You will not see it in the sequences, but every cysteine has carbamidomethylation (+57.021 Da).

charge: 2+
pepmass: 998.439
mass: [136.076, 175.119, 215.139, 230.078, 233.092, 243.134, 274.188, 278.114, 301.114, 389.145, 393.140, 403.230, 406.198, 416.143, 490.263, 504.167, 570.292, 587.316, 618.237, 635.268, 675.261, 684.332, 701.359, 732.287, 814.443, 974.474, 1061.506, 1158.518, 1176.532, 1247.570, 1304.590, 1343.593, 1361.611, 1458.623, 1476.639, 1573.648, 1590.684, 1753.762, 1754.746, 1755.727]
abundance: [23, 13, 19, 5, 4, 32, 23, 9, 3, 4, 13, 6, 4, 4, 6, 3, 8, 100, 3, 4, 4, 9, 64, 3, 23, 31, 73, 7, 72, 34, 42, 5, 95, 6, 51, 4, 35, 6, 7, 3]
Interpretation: LEYNDGGADSCINPSEVR (0.99)
Modifications: only the fixed ones
Chemical formula: C81H126N24O33S
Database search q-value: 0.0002
Protein match: Aminopeptidase (LOC113501529, A0A7E5WDK4)
Location: 146-163
Organism: Trichoplusia ni
What each peak is:
- 175.119: y_1
- 274.188: y_2
- 403.230: y_3
- 490.263: y_4
- 587.316: y_5
- 701.359: y_6
- 814.443: y_7
- 974.474: y_8
- 1061.506: y_9
- 1176.532: y_10
- 1247.570: y_11
- 1304.590: y_12
- 1361.611: y_13
- 1476.639: y_14
- 1590.684: y_15
- 1753.762: y_16
- 243.134: b_2
- 406.198: b_3
- 635.268: b_5
- 570.292: y_5-NH3
- 684.332: y_6-NH3
- 1158.518: y_10-H2O
- 1343.593: y_13-H2O
- 1458.623: y_14-H2O
- 1573.648: y_15-NH3
- 618.237: b_5-NH3
- 675.261: b_6-NH3
- 732.287: b_7-NH3
- 215.139: a_2
- 230.078: ND internal
- 278.114: YN internal
- 301.114: DGGA internal
- 393.140: YND internal
- 136.076: imm. Y

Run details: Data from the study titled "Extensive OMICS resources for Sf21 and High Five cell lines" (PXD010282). Organisms in this study: Spodoptera frugiperda and Trichoplusia ni. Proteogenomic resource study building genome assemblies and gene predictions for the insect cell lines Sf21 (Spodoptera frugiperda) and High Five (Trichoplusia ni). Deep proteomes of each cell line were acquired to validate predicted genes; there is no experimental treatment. Conditions of this sample: strain: High Five; material: cells; extract: tryptic peptides, high pH reversed-phase prefractionated; method: MaxQuant Andromeda peak list, HCD FTMS. Proteins were proteolysed with trypsin. Multiply charged fragments may be listed at their singly charged m/z, since the data were charge-deconvoluted.